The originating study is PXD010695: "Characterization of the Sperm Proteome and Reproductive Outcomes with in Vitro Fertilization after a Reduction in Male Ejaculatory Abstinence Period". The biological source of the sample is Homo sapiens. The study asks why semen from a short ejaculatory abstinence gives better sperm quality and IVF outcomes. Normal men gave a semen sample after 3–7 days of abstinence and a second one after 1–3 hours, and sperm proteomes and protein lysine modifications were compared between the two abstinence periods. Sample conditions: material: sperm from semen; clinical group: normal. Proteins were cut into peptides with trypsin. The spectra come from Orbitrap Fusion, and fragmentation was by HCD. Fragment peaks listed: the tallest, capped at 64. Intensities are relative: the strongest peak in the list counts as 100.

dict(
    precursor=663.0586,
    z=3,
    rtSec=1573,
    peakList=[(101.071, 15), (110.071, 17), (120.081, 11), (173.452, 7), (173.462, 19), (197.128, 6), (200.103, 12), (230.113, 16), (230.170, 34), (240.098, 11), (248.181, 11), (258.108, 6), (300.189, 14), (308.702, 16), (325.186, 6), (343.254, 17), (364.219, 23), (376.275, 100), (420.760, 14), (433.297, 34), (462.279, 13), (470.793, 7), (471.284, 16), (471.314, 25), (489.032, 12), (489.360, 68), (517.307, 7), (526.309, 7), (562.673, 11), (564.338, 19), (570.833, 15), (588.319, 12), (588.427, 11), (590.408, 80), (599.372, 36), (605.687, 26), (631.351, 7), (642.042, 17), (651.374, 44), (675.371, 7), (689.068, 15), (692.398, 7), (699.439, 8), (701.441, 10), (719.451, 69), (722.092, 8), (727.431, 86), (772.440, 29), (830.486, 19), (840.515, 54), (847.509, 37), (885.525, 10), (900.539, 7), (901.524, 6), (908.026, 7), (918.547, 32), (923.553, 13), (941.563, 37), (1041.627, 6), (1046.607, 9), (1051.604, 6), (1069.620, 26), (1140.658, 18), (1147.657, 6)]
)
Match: (+229.16)-LQQQLTQAQETLK(+229.16) - 99%
Molecular formula: C81[13C]8H153N21[15N]2O27
Calculated mass: 1986.1515 Da
Mass error: +1.2 ppm
Bond coverage: 12 of 12
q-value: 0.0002
Protein: Transducin beta-like protein 2 (TBL2, Q9Y4P3)
Observed mass: 1986.154 Da
Order not fixed by the main ion series: none
Peak assignments:
mz,ion
376.275,y1
727.431,b4
590.408,y3
719.451,y4
489.360,y2
840.515,b5
847.509,y5
941.563,b6
599.372,b3
230.170,cleaved tag
918.547,y6
1069.620,b7
471.314,b2
830.486,y5-NH3
1140.658,b8
343.254,b1
230.113,int TQ
101.071,imm(Q)
923.553,b6-H2O
200.103,int QA
240.098,int QE-H2O
701.441,y4-H2O
1046.607,y7
699.439,a4
900.539,y6-H2O
1147.657,y8
901.524,y6-NH3
258.108,int QE
1041.627,a7
1051.604,b7-H2O